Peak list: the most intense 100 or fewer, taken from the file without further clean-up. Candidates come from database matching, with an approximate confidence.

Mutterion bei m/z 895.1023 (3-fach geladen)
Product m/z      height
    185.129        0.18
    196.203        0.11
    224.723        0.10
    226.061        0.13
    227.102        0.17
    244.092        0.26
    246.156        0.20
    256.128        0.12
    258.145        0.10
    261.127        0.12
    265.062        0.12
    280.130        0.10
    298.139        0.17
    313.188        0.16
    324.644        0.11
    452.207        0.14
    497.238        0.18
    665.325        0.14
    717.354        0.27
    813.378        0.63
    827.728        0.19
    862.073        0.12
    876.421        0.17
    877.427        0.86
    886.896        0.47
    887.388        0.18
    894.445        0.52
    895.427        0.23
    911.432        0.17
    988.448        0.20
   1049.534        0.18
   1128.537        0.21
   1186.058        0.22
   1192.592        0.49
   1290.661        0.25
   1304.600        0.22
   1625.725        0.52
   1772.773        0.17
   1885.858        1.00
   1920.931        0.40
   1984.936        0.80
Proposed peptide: AIQDGTIVLM[Oxidation]GTYDDGATKLNDEAR (90%)
Mods: oxidation on M10
Molecular formula: C112H183N31O43S
Monoisotopic mass: 2682.2807 Da
Explained intensity: 52%
Backbone bonds with an ion: 10 of 24
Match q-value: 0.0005
Peak annotations: {"1885.858": "y17+", "1984.936": "y18+", "813.378": "y15++", "1625.725": "y15+", "886.896": "y16++", "1920.931": "y18-CH4SO+", "717.354": "y6+", "244.092": "int. QD", "1304.600": "y12+", "1186.058": "y22++", "1128.537": "y21++", "246.156": "y2+", "185.129": "b2+", "1772.773": "y16+", "313.188": "b3+", "261.127": "int. LM[Oxidation]"}

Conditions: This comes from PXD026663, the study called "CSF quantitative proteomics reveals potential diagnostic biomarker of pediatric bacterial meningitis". The material is from Homo sapiens. Experimental condition: material: cerebrospinal fluid. The proteins underwent trypsin digestion. MS/MS acquired on Q Exactive. Peaks come from MaxQuant's processed lists, in which most multiply charged fragments are given as 1+.